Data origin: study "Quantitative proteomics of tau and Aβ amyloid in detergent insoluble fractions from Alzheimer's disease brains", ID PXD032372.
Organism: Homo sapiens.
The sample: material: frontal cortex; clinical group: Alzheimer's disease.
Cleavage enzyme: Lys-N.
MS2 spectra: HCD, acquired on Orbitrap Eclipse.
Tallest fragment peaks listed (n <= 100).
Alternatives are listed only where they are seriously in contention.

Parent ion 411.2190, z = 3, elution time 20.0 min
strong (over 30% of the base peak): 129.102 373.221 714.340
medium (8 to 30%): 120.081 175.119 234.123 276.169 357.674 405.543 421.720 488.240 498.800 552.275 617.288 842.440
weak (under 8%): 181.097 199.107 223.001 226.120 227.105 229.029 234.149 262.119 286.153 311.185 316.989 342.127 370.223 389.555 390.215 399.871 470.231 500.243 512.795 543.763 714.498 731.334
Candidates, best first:
#1 KNFKPEDPTR, very high
Modified residues: none; Precursor mass error: -0.4 ppm; Matched intensity: 71%; Bonds covered: 8 of 9; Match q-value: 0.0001; Species: Homo sapiens; Precursor neutral mass: 1230.635 Da
Assigned peaks: 120.081 = imm(F) | 175.119 = y1 | 181.097 = int PT-18 | 199.107 = int PT | 226.120 = b2-17 | 234.123 = int NF-28 | 262.119 = int NF | 276.169 = y2 | 342.127 = int PED | 357.674 = y6^2 | 373.221 = y3 | 390.215 = b3 | 405.543 = parent-17^3 | 421.720 = y7^2 | 470.231 = y4-18 | 488.240 = y4 | 543.763 = y9-17^2 | 552.275 = y9^2 | 617.288 = y5 | 714.340 = y6 | 842.440 = y7